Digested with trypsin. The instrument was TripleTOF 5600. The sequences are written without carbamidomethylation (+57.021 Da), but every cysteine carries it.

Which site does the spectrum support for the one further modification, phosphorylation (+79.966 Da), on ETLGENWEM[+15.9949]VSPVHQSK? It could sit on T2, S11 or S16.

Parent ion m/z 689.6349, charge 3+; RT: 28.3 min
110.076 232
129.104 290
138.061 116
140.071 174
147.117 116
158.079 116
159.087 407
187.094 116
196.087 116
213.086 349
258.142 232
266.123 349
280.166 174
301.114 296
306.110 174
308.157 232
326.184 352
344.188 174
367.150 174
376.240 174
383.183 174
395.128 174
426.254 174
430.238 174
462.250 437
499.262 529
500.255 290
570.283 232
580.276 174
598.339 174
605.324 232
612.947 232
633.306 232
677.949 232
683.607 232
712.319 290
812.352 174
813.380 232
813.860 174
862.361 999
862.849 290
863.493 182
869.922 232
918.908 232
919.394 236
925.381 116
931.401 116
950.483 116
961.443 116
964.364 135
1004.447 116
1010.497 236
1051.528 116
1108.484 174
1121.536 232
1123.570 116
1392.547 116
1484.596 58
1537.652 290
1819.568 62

The evidence from y4+ at 499.262 and y5+ at 598.339 fits S11 and not S16. Checked against y11++ at 712.319, y14++ at 862.361 and y12+ at 1537.652: S11 fits, no fit for T2. ETLGENWEM[+15.9949]VS[+79.9663]PVHQSK, modified at S11.

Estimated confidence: 0.99
Interpreted peaks: 129.10 y1-H2O+; 213.09 b2-H2O+; 301.11 internal-GEN; 344.19 b3+; 462.25 internal-PVHQ; 499.26 y4+; 570.28 y10-H3PO4++; 598.34 y5+; 712.32 y11++; 812.35 b7-H2O+; 813.38 y14-H3PO4++; 862.36 y14++; 869.92 y15-H3PO4++; 918.91 y15++; 961.44 y8+; 1010.50 y9-H3PO4+; 1108.48 y9+; 1537.65 y12+